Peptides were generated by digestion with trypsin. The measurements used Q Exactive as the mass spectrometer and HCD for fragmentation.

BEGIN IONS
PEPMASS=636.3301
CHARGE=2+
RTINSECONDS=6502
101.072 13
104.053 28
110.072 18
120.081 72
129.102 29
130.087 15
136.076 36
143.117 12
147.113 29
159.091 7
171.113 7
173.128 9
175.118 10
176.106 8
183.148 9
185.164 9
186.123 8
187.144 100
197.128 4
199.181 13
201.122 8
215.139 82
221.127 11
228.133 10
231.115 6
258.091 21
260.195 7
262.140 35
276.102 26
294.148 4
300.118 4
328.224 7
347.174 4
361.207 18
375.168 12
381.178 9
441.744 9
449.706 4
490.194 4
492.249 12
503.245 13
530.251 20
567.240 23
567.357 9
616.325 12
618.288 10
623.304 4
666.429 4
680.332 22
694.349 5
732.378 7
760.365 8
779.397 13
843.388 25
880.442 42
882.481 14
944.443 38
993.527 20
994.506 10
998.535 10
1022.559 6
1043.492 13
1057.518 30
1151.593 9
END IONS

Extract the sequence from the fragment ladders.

Precursor m/z = 636.3301, charge = 2+, neutral mass = 1270.646 Da.

y series, C-terminal residue first, counted from water plus a proton (19.018):
y1 147.113: +128.095 = K
y2 294.148: +147.035 = M(+15.99)
y3 381.178: +87.030 = S
y ion 567.240: +186.062 = a gap consistent with W, or A + D, or E + G
y ion 680.332: +113.092 = L/I
y ion 843.388: +163.056 = Y
y ion 944.443: +101.055 = T
y ion 1057.518: +113.075 = L/I
From the last y ion up to MH+: 214.13 = a gap consistent with L/I + T

b series | from N-terminus | start H+ (1.007):
b2 215.139: +214.132 = a gap consistent with L/I + T
b3 328.224: +113.085 = L/I

So far the sequence reads <214.132>LTYL<186.062>SM(+15.99)K, with masses in place of the unread parts. Each L may be isoleucine.

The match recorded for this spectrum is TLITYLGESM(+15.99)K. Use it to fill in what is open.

TL weighs 214.132, for the gap of 214.132.
GE weighs 186.064, for the gap of 186.062.
Peptide mass: 1270.648 Da (calculated).

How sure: secure, 99%
What each peak is: 104.053 imm M | 129.102 y1-H2O | 130.087 y1-NH3 | 136.076 imm Y | 143.117 int. LG-CO | 147.113 y1 | 171.113 int. LG | 187.144 a2 | 197.128 b2-H2O | 215.139 b2 | 294.148 y2 | 328.224 b3 | 381.178 y3 | 503.245 y5-CH4SO | 567.240 y5 | 680.332 y6 | 779.397 y7-CH4SO | 843.388 y7 | 880.442 y8-CH4SO | 944.443 y8 | 993.527 y9-CH4SO | 1057.518 y9